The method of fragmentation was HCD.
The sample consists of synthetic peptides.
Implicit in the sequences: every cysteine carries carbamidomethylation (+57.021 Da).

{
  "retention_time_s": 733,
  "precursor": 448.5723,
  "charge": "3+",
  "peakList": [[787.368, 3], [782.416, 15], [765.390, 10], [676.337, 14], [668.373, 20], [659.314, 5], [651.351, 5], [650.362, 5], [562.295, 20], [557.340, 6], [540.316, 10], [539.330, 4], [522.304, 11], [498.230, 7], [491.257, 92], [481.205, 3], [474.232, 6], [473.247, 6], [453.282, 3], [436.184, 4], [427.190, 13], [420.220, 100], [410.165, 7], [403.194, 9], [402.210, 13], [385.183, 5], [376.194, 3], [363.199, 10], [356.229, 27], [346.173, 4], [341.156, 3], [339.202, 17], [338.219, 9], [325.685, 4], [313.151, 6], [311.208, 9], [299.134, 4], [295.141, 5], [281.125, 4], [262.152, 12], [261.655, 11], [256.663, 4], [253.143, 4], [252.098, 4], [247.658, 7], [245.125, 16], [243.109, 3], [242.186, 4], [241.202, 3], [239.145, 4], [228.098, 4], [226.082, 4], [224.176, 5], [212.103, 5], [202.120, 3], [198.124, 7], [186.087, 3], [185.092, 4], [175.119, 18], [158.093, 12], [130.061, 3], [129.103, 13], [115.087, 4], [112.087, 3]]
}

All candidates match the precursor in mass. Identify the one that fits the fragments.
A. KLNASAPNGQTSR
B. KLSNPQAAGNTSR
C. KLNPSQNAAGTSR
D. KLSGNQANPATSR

C; KLNPSQNAAGTSR.

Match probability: 99%
Peak annotations:
imm. R-NH3 112.087
y1-NH3 158.093
y1 175.119
internal-PS 185.092
internal-NA 186.087
internal-NP 212.103
b2-H2O 224.176
b2 242.186
internal-QN 243.109
y2-NH3 245.125
b5-H2O 2+ 261.655
y2 262.152
internal-NPS-H2O 281.125
internal-PSQ-H2O 295.141
internal-NPS 299.134
internal-PSQ 313.151
b6-H2O 2+ 325.685
b3-H2O 338.219
b3-NH3 339.202
y3-NH3 346.173
b3 356.229
y3 363.199
internal-QNAA 385.183
y4-H2O 402.210
y4-NH3 403.194
y4 420.220
internal-NPSQ 427.190
b4 453.282
y5-H2O 473.247
y5-NH3 474.232
y5 491.257
internal-PSQNA 498.230
b5-H2O 522.304
b5 540.316
y6 562.295
b6-H2O 650.362
b6-NH3 651.351
y7-NH3 659.314
b6 668.373
y7 676.337
b7-NH3 765.390
b7 782.416
y8-NH3 787.368